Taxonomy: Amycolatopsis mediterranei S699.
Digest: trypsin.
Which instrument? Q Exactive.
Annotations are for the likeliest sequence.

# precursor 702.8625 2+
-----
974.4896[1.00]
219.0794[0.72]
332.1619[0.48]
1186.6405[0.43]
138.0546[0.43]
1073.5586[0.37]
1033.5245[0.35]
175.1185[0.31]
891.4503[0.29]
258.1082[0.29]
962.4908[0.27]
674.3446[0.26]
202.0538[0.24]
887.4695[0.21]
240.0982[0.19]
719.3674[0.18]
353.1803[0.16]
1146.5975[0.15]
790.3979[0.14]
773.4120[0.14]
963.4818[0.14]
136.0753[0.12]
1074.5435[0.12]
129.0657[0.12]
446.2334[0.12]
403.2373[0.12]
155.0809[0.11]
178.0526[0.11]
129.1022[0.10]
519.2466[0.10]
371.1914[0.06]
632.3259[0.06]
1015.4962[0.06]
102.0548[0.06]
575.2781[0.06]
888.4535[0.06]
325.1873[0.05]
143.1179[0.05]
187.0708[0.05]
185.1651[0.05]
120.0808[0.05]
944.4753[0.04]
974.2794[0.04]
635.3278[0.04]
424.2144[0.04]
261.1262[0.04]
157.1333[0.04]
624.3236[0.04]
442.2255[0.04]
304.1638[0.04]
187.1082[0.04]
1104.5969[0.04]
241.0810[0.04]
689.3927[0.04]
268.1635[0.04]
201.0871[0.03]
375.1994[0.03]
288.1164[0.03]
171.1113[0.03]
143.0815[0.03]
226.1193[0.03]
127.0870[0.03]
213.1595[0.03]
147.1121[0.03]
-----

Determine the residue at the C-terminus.
It is arginine (R).

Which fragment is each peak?
* 175.1185 = y1 +R
* 304.1638 = y2 +E
* 375.1994 = y3 +A
* 446.2334 = y4 +A
* 575.2781 = y5 +E
* 674.3446 = y6 +V
* 773.4120 = y7 +V
* 974.4896 = y9 +SN
* 1073.5586 = y10 +V
* 1186.6405 = y11 +L
* 219.0794 = b2 +AM[+15.9949]
* 332.1619 = b3 +L
* 155.0809 = b2-CH4SO
* 268.1635 = b3-CH4SO
* 143.0815 = int AA
* 185.1651 = int LV-CO
* 187.1082 = int VS
* 201.0871 = int EA
* 213.1595 = int LV
* 261.1262 = int M[+15.9949]L
* 102.0548 = E immonium

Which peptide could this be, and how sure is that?
AM[+15.9949]LVSNVVEAAER, probability 99%
Probably mixed in: EQIAATASISAADR, charge 2, m/z 702.36; its peaks: b2 258.1082, b3 371.1914, b4 442.2255, y7 719.3674, y9 891.4503, y10 962.4908, y11 1033.5245